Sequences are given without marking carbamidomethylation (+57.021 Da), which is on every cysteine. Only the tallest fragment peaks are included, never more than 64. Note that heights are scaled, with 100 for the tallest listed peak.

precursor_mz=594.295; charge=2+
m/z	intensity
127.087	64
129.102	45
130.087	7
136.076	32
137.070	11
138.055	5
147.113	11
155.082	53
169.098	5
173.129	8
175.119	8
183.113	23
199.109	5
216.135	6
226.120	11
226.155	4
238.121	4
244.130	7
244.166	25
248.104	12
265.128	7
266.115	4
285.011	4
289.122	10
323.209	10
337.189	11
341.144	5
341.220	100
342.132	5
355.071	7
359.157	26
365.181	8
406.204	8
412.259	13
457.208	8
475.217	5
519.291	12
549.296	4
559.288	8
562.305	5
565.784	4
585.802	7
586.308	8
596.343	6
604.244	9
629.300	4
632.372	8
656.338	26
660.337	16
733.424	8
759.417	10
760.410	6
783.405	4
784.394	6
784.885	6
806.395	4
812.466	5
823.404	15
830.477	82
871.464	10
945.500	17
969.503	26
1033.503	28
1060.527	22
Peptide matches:
1. GPQ[-17.0265]VYTM[+15.9949]APPK: favoured
Measured neutral mass: 1186.575 Da
Annotated peaks:
127.087	64	a2
129.102	45	y1-H2O
130.087	7	y1-NH3
136.076	32	imm(Y)
137.070	11	b2-H2O
138.055	5	none
147.113	11	y1
155.082	53	b2
169.098	5	AP internal
173.129	8	none
175.119	8	none
183.113	23	none
199.109	5	none
216.135	6	none
226.120	11	none
226.155	4	y2-H2O
238.121	4	a3
244.130	7	none
244.166	25	y2
248.104	12	b3-H2O
265.128	7	none
266.115	4	b3
285.011	4	none
289.122	10	none
323.209	10	y3-H2O
337.189	11	a4
341.144	5	none
341.220	100	y3
342.132	5	none
355.071	7	none
359.157	26	none
365.181	8	b4
406.204	8	none
412.259	13	y4
457.208	8	none
475.217	5	Q[-17.0265]VYT internal
519.291	12	none
549.296	4	none
559.288	8	y5
562.305	5	none
565.784	4	y10(2+)
585.802	7	none
586.308	8	none
596.343	6	y6-CH4SO
604.244	9	none
629.300	4	b6
632.372	8	none
656.338	26	none
660.337	16	y6
733.424	8	none
759.417	10	none
760.410	6	none
783.405	4	none
784.394	6	none
784.885	6	none
806.395	4	none
812.466	5	none
823.404	15	y7
830.477	82	none
871.464	10	none
945.500	17	none
969.503	26	y9-CH4SO
1033.503	28	y9
1060.527	22	none

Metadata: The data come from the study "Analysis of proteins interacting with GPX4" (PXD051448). The sample derives from Homo sapiens. Sample conditions: strain: A375; material: cell lysate; genotype: empty vector; extract: anti-Flag immunoprecipitation. Enzyme used for proteolysis: trypsin. Note that the data were acquired on LTQ Orbitrap with HCD fragmentation.